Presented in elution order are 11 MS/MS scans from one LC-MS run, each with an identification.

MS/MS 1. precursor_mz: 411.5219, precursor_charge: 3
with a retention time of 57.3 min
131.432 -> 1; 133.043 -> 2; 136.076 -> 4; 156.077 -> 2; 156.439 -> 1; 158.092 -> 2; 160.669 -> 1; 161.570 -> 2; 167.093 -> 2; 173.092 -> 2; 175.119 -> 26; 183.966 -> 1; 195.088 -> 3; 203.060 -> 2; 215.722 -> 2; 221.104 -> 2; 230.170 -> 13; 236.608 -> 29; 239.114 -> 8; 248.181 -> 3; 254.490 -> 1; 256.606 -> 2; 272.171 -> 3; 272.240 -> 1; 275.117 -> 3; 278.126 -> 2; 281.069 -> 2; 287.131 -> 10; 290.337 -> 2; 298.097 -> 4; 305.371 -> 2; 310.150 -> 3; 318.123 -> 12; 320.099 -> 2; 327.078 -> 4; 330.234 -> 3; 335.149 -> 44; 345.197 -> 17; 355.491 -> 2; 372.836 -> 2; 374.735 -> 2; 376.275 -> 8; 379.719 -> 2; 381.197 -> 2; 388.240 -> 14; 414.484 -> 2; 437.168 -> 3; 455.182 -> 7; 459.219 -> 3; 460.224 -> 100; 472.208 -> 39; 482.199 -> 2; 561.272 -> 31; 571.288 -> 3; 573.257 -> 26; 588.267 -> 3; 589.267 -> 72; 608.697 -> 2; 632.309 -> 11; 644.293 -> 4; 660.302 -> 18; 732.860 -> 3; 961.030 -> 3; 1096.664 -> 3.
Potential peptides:
  [TMT6plex]-DDEATHC[Carbamidomethyl]R	99%
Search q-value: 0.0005; Protein: RUN and FYVE domain-containing protein 1 (RUFY1, Q96T51); Position in protein: 642-649; Precursor neutral mass: 1231.544 Da; Residues whose order the peaks leave open: none
Ion assignments: b2 460.224, b3 589.267, y2 335.149, y3 472.208, a3 561.272, y3++ 236.608, y4 573.257, y1 175.119, b4 660.302, b1 345.197, whole tag 230.170, y2-NH3 318.123, a4 632.309, y4++ 287.131, internal TH 239.114, y3-NH3 455.182, internal HC[Carbamidomethyl] 298.097, y5 644.293, internal ATH 310.150, internal TH-H2O 221.104, y1-NH3 158.092, C(cam) immonium 133.043, internal AT 173.092, y4-H2O++ 278.126

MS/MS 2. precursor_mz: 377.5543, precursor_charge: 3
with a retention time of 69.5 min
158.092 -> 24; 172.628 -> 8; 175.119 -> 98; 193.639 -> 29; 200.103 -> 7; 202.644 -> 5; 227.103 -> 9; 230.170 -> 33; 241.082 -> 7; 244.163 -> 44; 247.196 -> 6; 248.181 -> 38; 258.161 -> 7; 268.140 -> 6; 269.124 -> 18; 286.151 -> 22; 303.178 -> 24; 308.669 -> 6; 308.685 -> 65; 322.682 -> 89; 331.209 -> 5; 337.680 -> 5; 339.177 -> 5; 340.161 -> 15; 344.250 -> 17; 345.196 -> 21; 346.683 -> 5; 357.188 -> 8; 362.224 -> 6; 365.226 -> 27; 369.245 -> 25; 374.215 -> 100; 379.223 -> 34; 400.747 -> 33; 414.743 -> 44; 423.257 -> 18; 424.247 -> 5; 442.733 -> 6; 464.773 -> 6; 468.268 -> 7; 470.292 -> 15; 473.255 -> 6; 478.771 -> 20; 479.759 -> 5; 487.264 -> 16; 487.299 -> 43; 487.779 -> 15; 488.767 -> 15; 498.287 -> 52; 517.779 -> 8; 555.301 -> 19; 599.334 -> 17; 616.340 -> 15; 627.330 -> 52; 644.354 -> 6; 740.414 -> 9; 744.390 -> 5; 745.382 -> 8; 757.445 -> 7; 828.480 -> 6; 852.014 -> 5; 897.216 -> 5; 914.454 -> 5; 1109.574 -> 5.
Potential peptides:
  [TMT6plex]-REELAQR	99%
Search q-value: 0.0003; Precursor neutral mass: 1129.641 Da; Residues whose order the peaks leave open: none
Ion assignments: y3 374.215, y1 175.119, b3++ 322.682, b3-NH3 627.330, b2-NH3 498.287, b5++ 414.743, y4 487.299, b4++ 379.223, whole tag 230.170, b1++ 193.639, y1-NH3 158.092, y2 303.178, y2-NH3 286.151, b6++ 478.771, y5 616.340, b4-NH3 740.414, y6 745.382, y3-NH3 357.188, b4 757.445, b2++ 258.161, internal AQ 200.103, b3 644.354, b5 828.480

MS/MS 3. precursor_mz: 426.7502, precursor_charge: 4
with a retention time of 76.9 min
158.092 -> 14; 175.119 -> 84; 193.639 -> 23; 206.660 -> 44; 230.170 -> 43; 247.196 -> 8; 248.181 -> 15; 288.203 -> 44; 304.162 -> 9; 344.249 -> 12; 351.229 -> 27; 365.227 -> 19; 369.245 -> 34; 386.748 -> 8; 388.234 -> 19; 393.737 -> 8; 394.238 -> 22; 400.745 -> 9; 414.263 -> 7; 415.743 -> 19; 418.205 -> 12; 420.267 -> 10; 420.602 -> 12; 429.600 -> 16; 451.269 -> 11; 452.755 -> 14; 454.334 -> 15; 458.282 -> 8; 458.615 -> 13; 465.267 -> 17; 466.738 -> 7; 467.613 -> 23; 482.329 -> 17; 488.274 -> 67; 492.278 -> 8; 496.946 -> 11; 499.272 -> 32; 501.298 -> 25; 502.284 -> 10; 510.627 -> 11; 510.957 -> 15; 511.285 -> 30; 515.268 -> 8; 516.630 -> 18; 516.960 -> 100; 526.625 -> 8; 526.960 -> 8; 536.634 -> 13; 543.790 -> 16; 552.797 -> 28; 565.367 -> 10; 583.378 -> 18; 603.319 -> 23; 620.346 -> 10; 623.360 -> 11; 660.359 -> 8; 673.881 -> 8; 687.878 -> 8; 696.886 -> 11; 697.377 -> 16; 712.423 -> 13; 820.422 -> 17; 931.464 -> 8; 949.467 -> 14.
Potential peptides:
  [TMT6plex]-RITEAEK[TMT6plex]NER	99%
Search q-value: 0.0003; Protein: Ezrin (EZR, P15311); Position in protein: 517-526; Precursor neutral mass: 1702.972 Da; Residues whose order the peaks leave open: none
Ion assignments: y1 175.119, y6++ 488.274, whole tag 230.170, y7++ 552.797, y8++ 603.319, b8+++ 467.613, b1++ 193.639, y4++ 388.234, b4++ 365.227, b3-NH3 583.378, b6++ 465.267, b2-NH3 482.329, b7+++ 429.600, y7-H2O++ 543.790, y1-NH3 158.092, y5++ 452.755, b4-NH3 712.423, y3 418.205, b9+++ 510.627, b5++ 400.745, y2 304.162

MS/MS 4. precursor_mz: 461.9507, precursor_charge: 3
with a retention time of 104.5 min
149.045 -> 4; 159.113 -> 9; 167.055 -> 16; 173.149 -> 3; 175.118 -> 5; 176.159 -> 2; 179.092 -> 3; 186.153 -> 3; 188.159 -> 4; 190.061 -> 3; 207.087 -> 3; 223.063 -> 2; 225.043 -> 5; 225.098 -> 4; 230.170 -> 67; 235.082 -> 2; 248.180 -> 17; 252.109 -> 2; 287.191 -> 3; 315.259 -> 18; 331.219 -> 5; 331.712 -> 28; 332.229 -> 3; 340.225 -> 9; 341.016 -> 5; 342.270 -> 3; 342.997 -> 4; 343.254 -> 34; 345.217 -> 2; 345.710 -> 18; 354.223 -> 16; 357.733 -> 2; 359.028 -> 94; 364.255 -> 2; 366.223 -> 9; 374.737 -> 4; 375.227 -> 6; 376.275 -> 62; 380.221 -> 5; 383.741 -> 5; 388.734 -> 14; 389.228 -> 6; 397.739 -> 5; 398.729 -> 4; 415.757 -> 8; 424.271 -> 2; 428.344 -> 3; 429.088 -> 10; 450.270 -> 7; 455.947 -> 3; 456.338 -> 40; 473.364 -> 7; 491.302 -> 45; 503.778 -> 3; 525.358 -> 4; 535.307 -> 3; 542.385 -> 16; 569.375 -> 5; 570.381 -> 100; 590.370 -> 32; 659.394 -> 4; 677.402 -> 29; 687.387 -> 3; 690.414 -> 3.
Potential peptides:
  [TMT6plex]-ILNHSVDK[TMT6plex]	90%
  [TMT6plex]-IINHSVDK[TMT6plex]	5%
These differ only by I and L, which have the same mass.
Precursor neutral mass: 1382.830 Da; Residues whose order the peaks leave open: none
Ion assignments under the best match: b3 570.381, whole tag 230.170, y1 376.275, y2 491.302, b2 456.338, b1 343.254, y3 590.370, y4 677.402, b4-NH3++ 345.710, a1 315.259, b4++ 354.223, a3 542.385, b5-H2O++ 388.734, b5-NH3++ 389.228, b5++ 397.739, y5-H2O++ 398.729, y4-H2O 659.394, internal HS 225.098, a2 428.344, internal HS-H2O 207.087, b4-NH3 690.414, prec-H2O+++ 455.947, b4-H2O++ 345.217, internal NH 252.109

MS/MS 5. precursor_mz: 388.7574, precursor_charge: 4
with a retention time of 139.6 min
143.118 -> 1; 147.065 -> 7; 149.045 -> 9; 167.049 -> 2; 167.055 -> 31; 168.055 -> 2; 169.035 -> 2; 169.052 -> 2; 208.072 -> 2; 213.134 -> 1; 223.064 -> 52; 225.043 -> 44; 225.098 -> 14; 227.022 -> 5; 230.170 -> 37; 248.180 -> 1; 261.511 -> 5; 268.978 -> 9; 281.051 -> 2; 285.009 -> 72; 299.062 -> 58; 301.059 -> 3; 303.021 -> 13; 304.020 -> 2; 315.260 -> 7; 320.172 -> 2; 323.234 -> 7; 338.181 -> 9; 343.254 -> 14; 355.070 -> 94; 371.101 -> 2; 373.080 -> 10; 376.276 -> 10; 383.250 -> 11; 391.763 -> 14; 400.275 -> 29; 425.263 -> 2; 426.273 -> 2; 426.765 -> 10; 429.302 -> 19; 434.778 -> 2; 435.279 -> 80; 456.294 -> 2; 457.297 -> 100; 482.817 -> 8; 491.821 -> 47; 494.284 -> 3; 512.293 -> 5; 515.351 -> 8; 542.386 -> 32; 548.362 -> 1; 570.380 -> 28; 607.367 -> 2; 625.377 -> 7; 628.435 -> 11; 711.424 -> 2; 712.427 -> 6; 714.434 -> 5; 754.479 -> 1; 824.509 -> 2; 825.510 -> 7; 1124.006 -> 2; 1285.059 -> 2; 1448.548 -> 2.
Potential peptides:
  [TMT6plex]-LGGLLSHLRK[TMT6plex]	99%
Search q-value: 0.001; Protein: E3 ubiquitin-protein ligase RNF123 (RNF123, Q5XPI4); Position in protein: 605-614; Precursor neutral mass: 1551.000 Da; Residues whose order the peaks leave open: L8-R9
Ion assignments: b3 457.297, y5++ 435.279, y6++ 491.821, whole tag 230.170, a4 542.386, b2 400.275, b4 570.380, a3 429.302, internal SH 225.098, b1 343.254, y4++ 391.763, y3-NH3 628.435, y4-NH3++ 383.250, y1 376.276, y5-NH3++ 426.765, internal LSH 338.181, y2-NH3 515.351, y6-H2O++ 482.817, y3++ 323.234, a1 315.260, y4+++ 261.511, internal SHLR 494.284, internal LSH-H2O 320.172, y5-H2O++ 426.273, y7++ 548.362

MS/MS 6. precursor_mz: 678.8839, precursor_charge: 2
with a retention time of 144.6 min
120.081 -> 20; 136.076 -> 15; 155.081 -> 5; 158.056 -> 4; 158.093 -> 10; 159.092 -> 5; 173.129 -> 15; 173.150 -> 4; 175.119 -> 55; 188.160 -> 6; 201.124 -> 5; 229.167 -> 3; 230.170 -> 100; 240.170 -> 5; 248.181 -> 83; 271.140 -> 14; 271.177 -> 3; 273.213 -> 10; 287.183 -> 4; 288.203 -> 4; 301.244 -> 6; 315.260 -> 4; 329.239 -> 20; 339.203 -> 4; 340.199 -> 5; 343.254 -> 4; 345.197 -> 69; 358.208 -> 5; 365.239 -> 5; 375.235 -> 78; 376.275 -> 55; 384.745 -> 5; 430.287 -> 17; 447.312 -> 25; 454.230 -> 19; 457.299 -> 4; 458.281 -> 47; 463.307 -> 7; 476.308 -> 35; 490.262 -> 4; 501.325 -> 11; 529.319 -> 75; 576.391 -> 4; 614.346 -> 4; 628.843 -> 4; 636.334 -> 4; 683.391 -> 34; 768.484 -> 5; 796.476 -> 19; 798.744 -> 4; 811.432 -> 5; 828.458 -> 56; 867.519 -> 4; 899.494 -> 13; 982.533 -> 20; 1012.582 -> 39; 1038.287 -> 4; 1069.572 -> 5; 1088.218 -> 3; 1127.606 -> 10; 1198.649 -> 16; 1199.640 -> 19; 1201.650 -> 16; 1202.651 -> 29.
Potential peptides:
  [TMT6plex]-DLAPGIADSLR	90%
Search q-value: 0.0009; Protein: DNA-directed RNA polymerase I subunit RPA2 (POLR1B, Q9H9Y6); Position in protein: 569-579; Precursor neutral mass: 1355.753 Da; Residues whose order the peaks leave open: P4-G5
Ion assignments: whole tag 230.170, y3 375.235, b3 529.319, b1 345.197, y8 828.458, y1 175.119, b2 458.281, y10 1012.582, b5 683.391, b8 982.533, b6 796.476, internal PGIAD 454.230, a2 430.287, internal SL-CO 173.129, y9 899.494, a3 501.325, y1-NH3 158.093, internal SL 201.124, internal PG 155.081, b9 1069.572, y8-NH3 811.432, y3-NH3 358.208, a6 768.484, b7 867.519, internal LAPG 339.203, y2 288.203, y4 490.262, y2-NH3 271.177

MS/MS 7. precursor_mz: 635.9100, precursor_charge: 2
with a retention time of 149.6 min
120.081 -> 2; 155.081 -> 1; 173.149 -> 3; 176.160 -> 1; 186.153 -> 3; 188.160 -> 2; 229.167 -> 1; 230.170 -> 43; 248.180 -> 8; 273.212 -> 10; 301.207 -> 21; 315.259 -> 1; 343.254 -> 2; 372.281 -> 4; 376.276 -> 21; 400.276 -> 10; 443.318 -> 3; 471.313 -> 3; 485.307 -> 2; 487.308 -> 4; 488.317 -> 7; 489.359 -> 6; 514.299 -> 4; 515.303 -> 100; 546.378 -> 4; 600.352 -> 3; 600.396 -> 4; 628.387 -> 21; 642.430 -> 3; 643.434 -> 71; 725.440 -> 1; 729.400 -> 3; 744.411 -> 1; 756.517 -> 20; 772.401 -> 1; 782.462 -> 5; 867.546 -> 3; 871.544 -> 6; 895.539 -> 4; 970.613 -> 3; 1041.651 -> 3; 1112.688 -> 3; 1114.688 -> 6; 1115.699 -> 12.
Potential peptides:
  [TMT6plex]-AVDIPGLK[TMT6plex]	99%
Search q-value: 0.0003; Protein: Tenascin (TNC, P24821); Position in protein: 1128-1135; Precursor neutral mass: 1269.805 Da; Residues whose order the peaks leave open: none
Ion assignments: b3 515.303, y4 643.434, whole tag 230.170, b4 628.387, y1 376.276, b1 301.207, y5 756.517, a1 273.212, b2 400.276, y6 871.544, y2 489.359, b6 782.462, a2 372.281, a3 487.308, y3 546.378, b7 895.539, y7 970.613, a7 867.546, b5 725.440, internal PG 155.081

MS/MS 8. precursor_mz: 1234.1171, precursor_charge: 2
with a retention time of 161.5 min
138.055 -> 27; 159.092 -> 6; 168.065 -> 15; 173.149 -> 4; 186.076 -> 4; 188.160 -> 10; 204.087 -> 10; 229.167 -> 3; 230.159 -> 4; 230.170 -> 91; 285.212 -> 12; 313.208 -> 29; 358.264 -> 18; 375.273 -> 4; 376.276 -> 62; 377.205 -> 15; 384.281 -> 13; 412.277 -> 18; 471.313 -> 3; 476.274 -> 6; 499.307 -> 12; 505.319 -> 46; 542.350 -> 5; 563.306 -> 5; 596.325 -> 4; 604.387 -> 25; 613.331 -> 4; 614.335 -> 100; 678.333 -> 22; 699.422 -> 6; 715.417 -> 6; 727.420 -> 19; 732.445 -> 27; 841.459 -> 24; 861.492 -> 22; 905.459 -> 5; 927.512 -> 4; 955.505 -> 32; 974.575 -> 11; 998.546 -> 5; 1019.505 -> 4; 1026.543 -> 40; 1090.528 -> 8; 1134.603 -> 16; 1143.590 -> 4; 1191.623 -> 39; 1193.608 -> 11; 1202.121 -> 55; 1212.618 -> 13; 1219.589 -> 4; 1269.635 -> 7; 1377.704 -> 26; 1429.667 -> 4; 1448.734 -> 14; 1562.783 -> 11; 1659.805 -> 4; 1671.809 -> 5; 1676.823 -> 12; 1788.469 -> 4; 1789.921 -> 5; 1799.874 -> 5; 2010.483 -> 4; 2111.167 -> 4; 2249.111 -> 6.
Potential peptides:
  [TMT6plex]-M[Oxidation]VSDINNAWGC[Carbamidomethyl]LEQVEK[TMT6plex]	99%
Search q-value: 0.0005; Protein: Alpha-actinin-1 (ACTN1, P12814); Position in protein: 360-376; Precursor neutral mass: 2466.220 Da; Residues whose order the peaks leave open: none
Ion assignments: b4-CH4SO 614.335, whole tag 230.170, y1 376.276, prec-CH4SO++ 1202.121, y2 505.319, b8-CH4SO 1026.543, y8 1191.623, b7-CH4SO 955.505, y4 732.445, y9 1377.704, y3 604.387, b6-CH4SO 841.459, y5 861.492, b4 678.333, b5-CH4SO 727.420, y1-H2O 358.264, b2-CH4SO 412.277, y7 1134.603, b1 377.205, y10 1448.734, b9-CH4SO 1212.618, y12 1676.823, b3-CH4SO 499.307, y6 974.575, y11 1562.783, b10-CH4SO 1269.635, W immonium 159.092, b2 476.274, y4-NH3 715.417, b13-CH4SO 1671.809, y13 1789.921, b6 905.459, b3 563.306, b11-CH4SO 1429.667, y12-NH3 1659.805, b7 1019.505

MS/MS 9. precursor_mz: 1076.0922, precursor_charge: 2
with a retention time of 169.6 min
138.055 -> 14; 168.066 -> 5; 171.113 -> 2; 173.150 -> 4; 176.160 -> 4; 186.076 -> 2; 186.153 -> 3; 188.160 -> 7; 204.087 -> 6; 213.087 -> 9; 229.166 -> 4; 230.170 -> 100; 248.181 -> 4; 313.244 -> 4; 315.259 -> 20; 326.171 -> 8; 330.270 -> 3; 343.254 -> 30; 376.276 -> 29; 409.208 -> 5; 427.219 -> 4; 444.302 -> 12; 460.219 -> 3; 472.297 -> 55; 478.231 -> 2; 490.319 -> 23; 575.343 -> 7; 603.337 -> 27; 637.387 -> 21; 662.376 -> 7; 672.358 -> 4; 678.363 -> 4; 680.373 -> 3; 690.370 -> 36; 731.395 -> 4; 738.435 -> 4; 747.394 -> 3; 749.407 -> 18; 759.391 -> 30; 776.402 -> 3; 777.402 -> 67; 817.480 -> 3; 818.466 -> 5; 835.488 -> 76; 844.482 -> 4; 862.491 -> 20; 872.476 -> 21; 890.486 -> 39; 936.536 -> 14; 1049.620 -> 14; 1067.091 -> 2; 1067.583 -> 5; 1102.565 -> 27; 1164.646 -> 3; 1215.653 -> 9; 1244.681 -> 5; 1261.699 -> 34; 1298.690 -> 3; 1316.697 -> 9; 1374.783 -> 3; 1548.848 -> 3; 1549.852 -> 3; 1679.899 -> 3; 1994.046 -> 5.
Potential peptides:
  [TMT6plex]-LEMSSLPDLTPTFNK[TMT6plex]	99%
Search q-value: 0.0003; Protein: Laminin subunit beta-3 (LAMB3, Q13751); Position in protein: 772-786; Precursor neutral mass: 2150.170 Da; Residues whose order the peaks leave open: none
Ion assignments: whole tag 230.170, y5 835.488, b5 777.402, b2 472.297, b6 890.486, b4 690.370, y9 1261.699, b5-H2O 759.391, b1 343.254, y1 376.276, b8 1102.565, b3 603.337, y2 490.319, b6-H2O 872.476, y3 637.387, a6 862.491, a1 315.259, a5 749.407, y7 1049.620, y6 936.536, a2 444.302, b9 1215.653, internal PD 213.087, b10 1316.697, internal LPD 326.171, a3 575.343, a4 662.376, y9-NH3 1244.681, prec-NH3++ 1067.583, y5-NH3 818.466, b4-H2O 672.358, y4 738.435, internal PDLT 427.219, y10 1374.783, internal PTFN 460.219, y5-H2O 817.480, y13 1679.899, y12 iso1 1549.852, y12 1548.848, y8 1164.646, b10-H2O 1298.690, prec-H2O++ 1067.091

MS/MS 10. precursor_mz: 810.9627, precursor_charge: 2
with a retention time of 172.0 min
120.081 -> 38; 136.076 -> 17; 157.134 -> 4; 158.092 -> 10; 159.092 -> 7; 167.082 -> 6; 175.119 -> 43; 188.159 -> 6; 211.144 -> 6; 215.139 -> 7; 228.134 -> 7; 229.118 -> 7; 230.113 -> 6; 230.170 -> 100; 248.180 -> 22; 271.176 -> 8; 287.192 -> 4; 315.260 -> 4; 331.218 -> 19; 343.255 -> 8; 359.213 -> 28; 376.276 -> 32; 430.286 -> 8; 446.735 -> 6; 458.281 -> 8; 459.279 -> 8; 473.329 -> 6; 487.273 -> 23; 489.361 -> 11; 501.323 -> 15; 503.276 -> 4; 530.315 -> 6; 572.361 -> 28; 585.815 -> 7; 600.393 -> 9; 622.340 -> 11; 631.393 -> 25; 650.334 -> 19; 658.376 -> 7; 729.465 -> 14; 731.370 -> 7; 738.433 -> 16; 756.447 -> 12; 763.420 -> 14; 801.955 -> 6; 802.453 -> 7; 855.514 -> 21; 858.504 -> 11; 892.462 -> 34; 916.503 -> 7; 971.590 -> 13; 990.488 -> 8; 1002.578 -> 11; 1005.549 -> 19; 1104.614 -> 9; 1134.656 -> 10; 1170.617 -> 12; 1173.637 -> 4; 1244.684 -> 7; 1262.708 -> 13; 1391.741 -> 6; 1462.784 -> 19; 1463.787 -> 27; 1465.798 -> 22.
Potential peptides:
  [TMT6plex]-EQYLELVSAALR	99%
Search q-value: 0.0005; Protein: Nitric oxide-associated protein 1 (NOA1, Q8NC60); Position in protein: 199-210; Precursor neutral mass: 1619.911 Da; Residues whose order the peaks leave open: S8-L11
Ion assignments: whole tag 230.170, y1 175.119, b5 892.462, b1 359.213, b2 487.273, b6 1005.549, a1 331.218, b3 650.334, Y immonium 136.076, y7 729.465, b4 763.420, y11 1262.708, y9 971.590, a3 622.340, y8 858.504, y1-NH3 158.092, y10 1134.656, b7 1104.614, a2 459.279, y2-NH3 271.176, b9-H2O 1244.684, prec-NH3++ 802.453, internal SAA 230.113, prec-H2O++ 801.955, b8-H2O 1173.637

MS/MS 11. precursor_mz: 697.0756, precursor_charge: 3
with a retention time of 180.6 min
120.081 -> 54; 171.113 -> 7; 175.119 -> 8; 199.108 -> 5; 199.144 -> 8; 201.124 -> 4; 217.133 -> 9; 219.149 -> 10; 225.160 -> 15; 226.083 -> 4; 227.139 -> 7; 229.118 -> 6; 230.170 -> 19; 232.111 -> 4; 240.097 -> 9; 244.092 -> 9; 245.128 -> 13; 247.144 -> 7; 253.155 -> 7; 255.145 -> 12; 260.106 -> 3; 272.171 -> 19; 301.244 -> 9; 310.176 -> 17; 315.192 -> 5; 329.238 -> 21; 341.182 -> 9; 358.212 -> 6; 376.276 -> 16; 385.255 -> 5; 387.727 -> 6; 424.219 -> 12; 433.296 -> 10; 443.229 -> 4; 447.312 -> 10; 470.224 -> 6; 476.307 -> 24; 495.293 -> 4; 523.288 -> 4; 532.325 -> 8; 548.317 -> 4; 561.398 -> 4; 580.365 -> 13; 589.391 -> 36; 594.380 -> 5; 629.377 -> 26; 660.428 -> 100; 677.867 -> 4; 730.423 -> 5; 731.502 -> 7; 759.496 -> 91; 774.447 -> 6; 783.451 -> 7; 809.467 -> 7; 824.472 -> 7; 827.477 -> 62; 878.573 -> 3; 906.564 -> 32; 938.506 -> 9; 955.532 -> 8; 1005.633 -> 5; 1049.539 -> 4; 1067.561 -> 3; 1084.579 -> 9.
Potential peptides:
  [TMT6plex]-VFLAVFVEQPTPFLPR	99%
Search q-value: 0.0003; Protein: Multifunctional procollagen lysine hydroxylase and glycosyltransferase LH3 (PLOD3, O60568); Position in protein: 298-313; Precursor neutral mass: 2088.205 Da; Residues whose order the peaks leave open: none
Ion assignments: b4 660.428, b5 759.496, y7 827.477, F immonium 120.081, b3 589.391, b6 906.564, y5 629.377, b2 476.307, b1 329.238, whole tag 230.170, y2 272.171, internal PF 245.128, y2-NH3 255.145, internal QPTP 424.219, internal VF-CO 219.149, y9 1084.579, y8-NH3 938.506, internal PF-CO 217.133, a1 301.244, y8 955.532, y4 532.325, y1 175.119, a5 731.502, internal AV 171.113, y7-H2O 809.467, internal VF 247.144, internal VE 229.118, internal PFL 358.212, y3 385.255, y6 730.423, y5++ 315.192, internal PT 199.108, b7 1005.633, a3 561.398, internal VE-CO 201.124, internal PTPF 443.229, a6 878.573, y9-NH3 1067.561

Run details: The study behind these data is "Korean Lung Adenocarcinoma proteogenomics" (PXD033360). Sample: Homo sapiens. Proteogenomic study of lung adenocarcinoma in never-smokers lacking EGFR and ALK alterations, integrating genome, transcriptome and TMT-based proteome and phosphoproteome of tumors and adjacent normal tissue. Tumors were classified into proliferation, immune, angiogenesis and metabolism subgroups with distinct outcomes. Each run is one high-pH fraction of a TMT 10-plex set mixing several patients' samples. Recorded for this sample: material: lung tissue; clinical group: never-smoker lung adenocarcinoma without EGFR or ALK alteration; extract: tryptic peptides, high-pH reversed-phase fraction, global proteome; fraction: 12. Proteolytic enzyme: trypsin. Data were collected with HCD fragmentation on Q Exactive.